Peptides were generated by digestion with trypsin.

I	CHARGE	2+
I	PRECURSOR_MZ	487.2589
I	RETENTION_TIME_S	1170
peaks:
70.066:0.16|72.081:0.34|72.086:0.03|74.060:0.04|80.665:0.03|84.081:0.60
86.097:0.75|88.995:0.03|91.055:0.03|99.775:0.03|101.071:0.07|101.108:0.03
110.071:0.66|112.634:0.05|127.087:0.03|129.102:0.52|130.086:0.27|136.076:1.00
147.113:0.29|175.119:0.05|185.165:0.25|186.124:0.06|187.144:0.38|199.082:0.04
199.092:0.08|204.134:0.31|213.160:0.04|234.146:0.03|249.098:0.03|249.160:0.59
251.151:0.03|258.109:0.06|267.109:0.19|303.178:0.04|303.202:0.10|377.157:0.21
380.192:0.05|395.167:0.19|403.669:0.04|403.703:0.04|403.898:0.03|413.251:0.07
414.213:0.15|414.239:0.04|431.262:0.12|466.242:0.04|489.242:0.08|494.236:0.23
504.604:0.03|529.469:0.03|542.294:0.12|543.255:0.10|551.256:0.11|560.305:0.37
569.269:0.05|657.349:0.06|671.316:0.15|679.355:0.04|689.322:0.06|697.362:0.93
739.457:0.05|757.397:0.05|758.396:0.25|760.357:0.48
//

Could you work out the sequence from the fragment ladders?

The neutral mass of the precursor (m/z 487.2589, 2+) is 972.503 Da.

We read the y series from the C-terminus, starting from water plus a proton (19.018):
y1 147.113: +128.095 = K
y2 204.134: +57.021 = G
y3 303.202: +99.068 = V
y4 431.262: +128.060 = Q
y5 560.305: +129.043 = E
y6 697.362: +137.057 = H
Gap from the last y ion to MH+: 276.15 = maybe L/I + Y; order not shown

b series, N-terminal residue first, counted from a proton (1.007):
b 414.213: +413.206 = a gap, not read here
b 543.255: +129.042 = E
b 671.316: +128.061 = Q
MH+ less water exceeds the last b ion by 284.18, corresponding to maybe K + R; order not shown

From these steps alone: [276.15 Da]HEQVGK.

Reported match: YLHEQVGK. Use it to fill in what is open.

276.15: YL, 276.147 by calculation
The peptide's calculated mass is 972.503 Da.

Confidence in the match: high, 99%
Assignments:
- imm. Y, 136.076
- y(6), 697.362
- imm. L/I, 86.097
- imm. H, 110.071
- imm. K-NH3, 84.081
- a(2), 249.160
- y(1)-H2O, 129.102
- y(5), 560.305
- imm. V, 72.081
- y(2), 204.134
- y(1), 147.113
- y(1)-NH3, 130.086
- internal HEQV, 494.236
- internal HEQ-H2O, 377.157
- internal HEQ, 395.167
- internal HE, 267.109
- b(5), 671.316
- b(3), 414.213
- y(5)-H2O, 542.294
- y(4), 431.262
- b(4), 543.255
- y(3), 303.202
- y(4)-H2O, 413.251
- imm. Q, 101.071
- y(2)-H2O, 186.124
- internal EQ, 258.109
- internal LHE, 380.192
- y(6)-H2O, 679.355
- y(4)-NH3, 414.239
- internal LH, 251.151
- internal HE-H2O, 249.098
- imm. K, 101.108